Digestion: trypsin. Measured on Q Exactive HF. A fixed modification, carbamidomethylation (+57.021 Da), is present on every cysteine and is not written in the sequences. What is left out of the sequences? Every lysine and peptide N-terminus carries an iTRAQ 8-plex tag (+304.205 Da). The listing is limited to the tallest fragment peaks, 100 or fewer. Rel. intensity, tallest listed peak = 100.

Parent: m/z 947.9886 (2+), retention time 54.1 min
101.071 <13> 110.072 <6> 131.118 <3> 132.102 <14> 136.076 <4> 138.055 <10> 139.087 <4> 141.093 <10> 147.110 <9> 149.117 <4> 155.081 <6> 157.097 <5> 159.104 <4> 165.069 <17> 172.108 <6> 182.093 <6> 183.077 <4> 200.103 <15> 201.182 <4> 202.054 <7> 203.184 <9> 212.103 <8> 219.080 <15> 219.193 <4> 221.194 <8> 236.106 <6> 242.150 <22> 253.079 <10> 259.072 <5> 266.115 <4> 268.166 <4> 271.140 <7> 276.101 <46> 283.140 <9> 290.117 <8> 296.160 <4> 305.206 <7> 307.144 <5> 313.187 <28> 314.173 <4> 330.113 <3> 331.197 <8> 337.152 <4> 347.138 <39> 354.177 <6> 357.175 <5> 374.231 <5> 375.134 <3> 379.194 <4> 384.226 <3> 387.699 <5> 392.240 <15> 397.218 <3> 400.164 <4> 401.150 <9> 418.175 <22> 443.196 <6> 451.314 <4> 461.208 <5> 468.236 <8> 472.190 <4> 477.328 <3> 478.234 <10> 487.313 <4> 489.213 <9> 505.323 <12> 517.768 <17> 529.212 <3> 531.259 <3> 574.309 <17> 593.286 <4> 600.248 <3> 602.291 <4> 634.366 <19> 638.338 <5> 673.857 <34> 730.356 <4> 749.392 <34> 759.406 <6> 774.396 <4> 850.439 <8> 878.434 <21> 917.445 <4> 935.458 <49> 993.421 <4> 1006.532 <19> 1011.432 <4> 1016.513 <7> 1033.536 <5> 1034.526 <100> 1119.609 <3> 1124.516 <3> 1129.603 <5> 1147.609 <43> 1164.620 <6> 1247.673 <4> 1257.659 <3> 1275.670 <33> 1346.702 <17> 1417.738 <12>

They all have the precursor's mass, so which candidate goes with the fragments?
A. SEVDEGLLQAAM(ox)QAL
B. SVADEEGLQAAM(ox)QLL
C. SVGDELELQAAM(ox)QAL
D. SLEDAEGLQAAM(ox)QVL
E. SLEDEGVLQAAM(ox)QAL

E
b and y ions matched to peaks: 9 for A, 3 for B, 9 for C, 5 for D and 14 for E.

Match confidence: high, 99%
Peak identities:
Q immonium: 101.07
y1: 132.10
QAA internal: 271.14
AAM(ox) internal: 290.12
y3-H2O: 313.19
y3-NH3: 314.17
y3: 331.20
AM(ox)Q internal: 347.14
b1: 392.24
QAAM(ox) internal: 418.18
y4-NH3: 461.21
a2: 477.33
y4: 478.23
b2-H2O: 487.31
b2: 505.32
b3: 634.37
b4: 749.39
a5: 850.44
b5: 878.43
b6-H2O: 917.45
b6: 935.46
a7: 1006.53
b7-H2O: 1016.51
b7: 1034.53
a8: 1119.61
b8-H2O: 1129.60
b8: 1147.61
a9: 1247.67
b9-H2O: 1257.66
b9: 1275.67
b10: 1346.70
b11: 1417.74